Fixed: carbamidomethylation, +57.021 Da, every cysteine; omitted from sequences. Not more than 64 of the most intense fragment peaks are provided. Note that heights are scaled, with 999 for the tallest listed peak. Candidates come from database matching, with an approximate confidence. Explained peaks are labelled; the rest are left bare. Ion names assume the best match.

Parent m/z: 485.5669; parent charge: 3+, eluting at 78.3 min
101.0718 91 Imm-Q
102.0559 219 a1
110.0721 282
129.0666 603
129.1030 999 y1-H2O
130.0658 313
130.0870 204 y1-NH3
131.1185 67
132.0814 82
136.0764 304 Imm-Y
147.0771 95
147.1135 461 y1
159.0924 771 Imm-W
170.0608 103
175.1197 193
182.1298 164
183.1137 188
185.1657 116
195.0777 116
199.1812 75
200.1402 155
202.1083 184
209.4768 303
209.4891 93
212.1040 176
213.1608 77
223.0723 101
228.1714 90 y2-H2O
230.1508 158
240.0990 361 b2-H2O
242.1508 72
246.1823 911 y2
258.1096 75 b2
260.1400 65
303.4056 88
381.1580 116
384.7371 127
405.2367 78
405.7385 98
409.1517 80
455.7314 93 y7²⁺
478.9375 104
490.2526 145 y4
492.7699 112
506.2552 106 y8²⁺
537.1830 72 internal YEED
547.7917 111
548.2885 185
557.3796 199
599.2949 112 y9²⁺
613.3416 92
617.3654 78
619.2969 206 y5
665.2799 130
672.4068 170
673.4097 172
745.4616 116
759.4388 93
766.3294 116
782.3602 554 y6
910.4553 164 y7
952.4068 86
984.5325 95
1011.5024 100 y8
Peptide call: EQWTKYEEDVK
Confidence in the match: almost certain, 99%
Other contenders: none
PTMs: none
Molecular formula: C65H95N15O23
Calculated monoisotopic mass: 1453.6725 Da
Precursor mass error: +4.4 ppm
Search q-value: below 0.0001
From protein: Cytochrome b-c1 complex subunit 7 (UQCR-14, Q9VXI6)
Residues: 78-88
Protein's organism: Drosophila melanogaster
Precursor neutral mass: 1453.679 Da

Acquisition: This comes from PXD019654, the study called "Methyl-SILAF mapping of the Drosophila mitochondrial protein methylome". Species: Drosophila melanogaster. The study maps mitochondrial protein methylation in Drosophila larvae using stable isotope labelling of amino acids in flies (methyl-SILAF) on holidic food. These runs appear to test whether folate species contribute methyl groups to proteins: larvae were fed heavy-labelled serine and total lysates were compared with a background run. The peptides come from proteins digested with trypsin. Ions fragmented via HCD.